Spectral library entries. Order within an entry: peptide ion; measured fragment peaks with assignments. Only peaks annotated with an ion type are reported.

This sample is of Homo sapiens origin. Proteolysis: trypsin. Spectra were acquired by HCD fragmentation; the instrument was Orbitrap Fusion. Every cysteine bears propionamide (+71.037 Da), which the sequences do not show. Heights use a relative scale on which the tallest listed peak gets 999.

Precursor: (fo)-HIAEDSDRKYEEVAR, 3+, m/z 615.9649
136.08 373 imm(Y)
138.07 97 a1
166.06 999 b1
175.12 210 y1
251.15 146 a2
261.13 63 b2-H2O
279.15 261 b2
345.23 50 y3
350.18 52 b3
525.80 56 y8²⁺
609.96 104 p-H2O³⁺
626.81 62 y10²⁺
684.33 107 y11²⁺
748.85 68 y12²⁺
749.35 70 y6-NH3
766.37 127 y6
784.37 323 y13²⁺
840.92 142 y14²⁺
Match probability: 0.90